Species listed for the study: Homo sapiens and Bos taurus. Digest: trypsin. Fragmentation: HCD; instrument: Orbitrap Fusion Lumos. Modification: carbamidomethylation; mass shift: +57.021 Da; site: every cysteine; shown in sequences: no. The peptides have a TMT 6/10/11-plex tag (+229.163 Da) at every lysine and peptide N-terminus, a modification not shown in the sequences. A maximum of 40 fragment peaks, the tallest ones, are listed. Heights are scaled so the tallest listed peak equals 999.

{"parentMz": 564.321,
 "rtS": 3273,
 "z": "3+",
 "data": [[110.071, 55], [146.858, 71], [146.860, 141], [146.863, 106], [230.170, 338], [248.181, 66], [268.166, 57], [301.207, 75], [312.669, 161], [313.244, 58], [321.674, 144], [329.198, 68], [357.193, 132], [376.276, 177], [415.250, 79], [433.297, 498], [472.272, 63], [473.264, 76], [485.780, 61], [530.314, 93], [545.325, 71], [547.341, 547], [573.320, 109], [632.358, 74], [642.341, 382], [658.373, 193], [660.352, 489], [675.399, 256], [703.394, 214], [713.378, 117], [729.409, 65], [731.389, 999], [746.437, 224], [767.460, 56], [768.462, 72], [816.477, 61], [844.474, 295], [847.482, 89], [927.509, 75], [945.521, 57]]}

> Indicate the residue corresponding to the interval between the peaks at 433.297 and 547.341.
Gap of 114.044 observed, consistent with residue mass 114.043 for asparagine (N).

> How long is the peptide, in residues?
The peptide is 13 residues long.

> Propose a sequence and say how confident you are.
ANGTSALTAQNGK (high, 99%)

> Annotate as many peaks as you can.
y(1) at 376.276, y(2) at 433.297, y(3) at 547.341, y(4) at 675.399, y(5) at 746.437, y(6) at 847.482, b(1) at 301.207, b(2) at 415.250, b(3) at 472.272, b(4) at 573.320, b(5) at 660.352, b(6) at 731.389, b(7) at 844.474, b(8) at 945.521, y(3)-NH3 at 530.314, y(4)-NH3 at 658.373, y(5)-NH3 at 729.409, b(5)-H2O at 642.341, b(6)-H2O at 713.378, b(8)-H2O at 927.509, a(4) at 545.325, a(5) at 632.358, a(6) at 703.394, a(7) at 816.477, intact tag at 230.170